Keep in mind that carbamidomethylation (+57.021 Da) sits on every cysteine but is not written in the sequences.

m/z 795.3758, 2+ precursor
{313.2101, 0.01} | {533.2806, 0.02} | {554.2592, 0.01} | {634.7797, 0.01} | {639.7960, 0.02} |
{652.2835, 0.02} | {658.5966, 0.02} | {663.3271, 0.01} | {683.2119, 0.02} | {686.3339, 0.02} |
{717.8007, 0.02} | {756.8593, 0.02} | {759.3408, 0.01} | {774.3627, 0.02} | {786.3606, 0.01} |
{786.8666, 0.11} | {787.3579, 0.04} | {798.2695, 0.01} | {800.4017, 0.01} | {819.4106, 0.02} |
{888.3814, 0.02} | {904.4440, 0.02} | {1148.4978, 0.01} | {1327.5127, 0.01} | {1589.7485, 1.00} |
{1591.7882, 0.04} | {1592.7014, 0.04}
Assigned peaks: 533.28 [y4]; 904.44 [y7]; 1148.50 [y9]; 313.21 [b2]; 686.33 [b5]; 759.34 [y6-NH3]; 554.26 [b4-NH3]; 786.36 [p-H2O^2+]; 786.87 [p-NH3^2+]; 1589.75 [p]
Suggested sequence: RREEDQNELNMR - highly likely, 90%
Modifications: none; Chemical formula: C61H104N24O24S; Calculated mass: 1588.7376 Da; Precursor error: -0.3 ppm; Intensity explained: 78%; From protein: Cilia- and flagella-associated protein 91 (Cfap91, Q8BRC6); Organism: Mus musculus; Measured neutral mass: 1588.737 Da; Stretches of unproven order: E4-D5, Q6-E8, L9-R12

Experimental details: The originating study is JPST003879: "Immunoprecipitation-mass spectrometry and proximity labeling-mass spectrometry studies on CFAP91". Origin (species): Mus musculus. Anti-FLAG immunoprecipitation of testis lysates, or biotin proximity labelling (250 µM biotin, 16 h) of cauda epididymal sperm followed by streptavidin pull-down; nanoLC C18 reversed-phase coupled to a timsTOF Pro, Mascot/SwissProt search, Scaffold quantification. The sample: method: nanoLC-MS/MS, timsTOF Pro. The proteins had been digested by trypsin.